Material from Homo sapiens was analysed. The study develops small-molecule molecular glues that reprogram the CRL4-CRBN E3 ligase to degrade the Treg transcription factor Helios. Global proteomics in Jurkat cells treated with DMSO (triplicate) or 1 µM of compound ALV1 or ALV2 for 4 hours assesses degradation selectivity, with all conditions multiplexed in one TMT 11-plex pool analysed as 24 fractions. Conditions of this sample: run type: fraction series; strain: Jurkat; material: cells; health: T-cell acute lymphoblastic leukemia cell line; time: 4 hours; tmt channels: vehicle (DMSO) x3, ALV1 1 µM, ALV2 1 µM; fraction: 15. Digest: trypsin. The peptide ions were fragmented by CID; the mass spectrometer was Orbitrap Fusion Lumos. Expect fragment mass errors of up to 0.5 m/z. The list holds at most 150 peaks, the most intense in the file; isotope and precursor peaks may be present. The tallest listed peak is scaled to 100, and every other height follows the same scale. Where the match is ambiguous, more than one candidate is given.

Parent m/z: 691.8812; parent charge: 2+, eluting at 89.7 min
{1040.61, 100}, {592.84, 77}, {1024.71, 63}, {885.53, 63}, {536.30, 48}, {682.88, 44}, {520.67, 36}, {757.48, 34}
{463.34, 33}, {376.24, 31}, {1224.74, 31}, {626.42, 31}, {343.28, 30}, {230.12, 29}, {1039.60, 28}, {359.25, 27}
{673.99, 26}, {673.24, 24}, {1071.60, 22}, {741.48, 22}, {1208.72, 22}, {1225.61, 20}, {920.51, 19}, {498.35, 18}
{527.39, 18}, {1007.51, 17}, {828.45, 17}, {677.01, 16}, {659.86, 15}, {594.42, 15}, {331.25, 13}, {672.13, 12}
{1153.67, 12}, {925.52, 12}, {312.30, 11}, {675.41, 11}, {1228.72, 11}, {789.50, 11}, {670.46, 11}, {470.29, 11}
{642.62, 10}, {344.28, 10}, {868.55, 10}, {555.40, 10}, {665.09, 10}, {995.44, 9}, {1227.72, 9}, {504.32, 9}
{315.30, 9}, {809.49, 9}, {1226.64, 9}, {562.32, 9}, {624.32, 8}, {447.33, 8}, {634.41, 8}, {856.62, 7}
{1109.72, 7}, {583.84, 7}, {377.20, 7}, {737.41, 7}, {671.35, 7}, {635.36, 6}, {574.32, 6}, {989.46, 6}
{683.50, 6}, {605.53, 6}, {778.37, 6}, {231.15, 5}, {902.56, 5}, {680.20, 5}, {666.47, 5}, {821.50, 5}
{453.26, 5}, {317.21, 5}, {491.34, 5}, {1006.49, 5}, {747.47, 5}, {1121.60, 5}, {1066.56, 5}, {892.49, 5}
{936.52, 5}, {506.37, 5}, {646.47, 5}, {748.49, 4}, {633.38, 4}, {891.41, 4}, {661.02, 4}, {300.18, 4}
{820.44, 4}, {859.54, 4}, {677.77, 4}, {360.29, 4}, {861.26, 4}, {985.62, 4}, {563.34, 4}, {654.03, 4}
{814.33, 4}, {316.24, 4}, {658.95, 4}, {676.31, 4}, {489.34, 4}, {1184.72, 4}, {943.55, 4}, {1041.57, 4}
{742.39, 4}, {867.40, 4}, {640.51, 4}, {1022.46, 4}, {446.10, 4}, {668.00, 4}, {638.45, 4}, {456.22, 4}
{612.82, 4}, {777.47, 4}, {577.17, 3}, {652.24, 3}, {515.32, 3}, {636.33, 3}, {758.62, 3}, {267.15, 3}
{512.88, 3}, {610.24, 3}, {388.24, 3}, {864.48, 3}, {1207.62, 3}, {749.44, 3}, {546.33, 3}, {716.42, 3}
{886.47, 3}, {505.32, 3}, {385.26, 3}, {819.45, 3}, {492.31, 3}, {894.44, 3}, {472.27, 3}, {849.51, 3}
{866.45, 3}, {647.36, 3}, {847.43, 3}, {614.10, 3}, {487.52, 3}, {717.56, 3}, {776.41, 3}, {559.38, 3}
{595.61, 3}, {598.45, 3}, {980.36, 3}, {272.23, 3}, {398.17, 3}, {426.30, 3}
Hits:
#1 VVLWGSDYSK(+229.16), 99%
Elemental formula: C62[13C]4H100N13[15N]O18; Theoretical neutral mass: 1381.7445 Da; Backbone bonds with an ion: 9 of 9; From protein: Echinoderm microtubule-associated protein-like 2 (EML2, O95834); Protein positions: 318-327; Organism: Homo sapiens; Observed mass: 1381.748 Da; Residues the ladder does not order: none
Explained peaks:
376.24	y1+
463.34	y2+
626.42	y3+
741.48	y4+
828.45	y5+
885.53	y6+
1071.60	y7+
536.30	y7++
1184.72	y8+
592.84	y8++
642.62	y9++
312.30	b3+
498.35	b4+
555.40	b5+
757.48	b7+
920.51	b8+
1007.51	b9+
624.32	b6-H2O+
902.56	b8-H2O+
470.29	a4+
527.39	a5+ or y7-H2O++
682.88	p-H2O++
377.20	y1+ iso1
742.39	y4+ iso1
758.62	b7+ iso1
886.47	y6+ iso1